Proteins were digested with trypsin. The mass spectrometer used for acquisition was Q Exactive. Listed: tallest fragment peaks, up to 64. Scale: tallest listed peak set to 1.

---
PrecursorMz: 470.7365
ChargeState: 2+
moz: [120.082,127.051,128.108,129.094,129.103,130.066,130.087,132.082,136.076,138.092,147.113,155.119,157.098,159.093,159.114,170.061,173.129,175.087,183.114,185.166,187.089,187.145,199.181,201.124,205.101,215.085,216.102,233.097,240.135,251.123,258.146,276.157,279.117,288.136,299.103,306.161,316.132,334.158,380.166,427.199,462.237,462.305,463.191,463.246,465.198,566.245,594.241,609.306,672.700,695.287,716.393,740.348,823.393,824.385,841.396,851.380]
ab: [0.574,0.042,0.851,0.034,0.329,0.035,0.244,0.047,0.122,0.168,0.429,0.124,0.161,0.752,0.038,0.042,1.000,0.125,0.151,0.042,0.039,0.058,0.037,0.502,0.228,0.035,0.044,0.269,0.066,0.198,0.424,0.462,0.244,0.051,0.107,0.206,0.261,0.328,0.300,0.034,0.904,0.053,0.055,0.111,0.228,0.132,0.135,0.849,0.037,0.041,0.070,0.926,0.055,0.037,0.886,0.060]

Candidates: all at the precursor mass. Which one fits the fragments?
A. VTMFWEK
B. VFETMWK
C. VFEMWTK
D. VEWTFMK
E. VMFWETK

Option A, VTMFWEK. Count of matched b and y ions: 7 for A, 2 for B, 2 for C, 2 for D and 2 for E.

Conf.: 0.99
Explained peaks:
120.082	immonium F
129.103	y1-H2O
130.087	y1-NH3
147.113	y1
159.093	immonium W
173.129	a2
183.114	b2-H2O
201.124	b2
205.101	int(TM-CO)
215.085	int(TM-H2O)
233.097	int(TM)
251.123	int(MF-CO)
258.146	y2-H2O
276.157	y2
279.117	int(MF)
288.136	int(WE-CO)
306.161	int(FW-CO)
316.132	int(WE)
334.158	int(FW)
380.166	int(TMF)
462.237	y3
465.198	int(MFW)
566.245	int(TMFW)
594.241	int(MFWE)
609.306	y4
740.348	y5
841.396	y6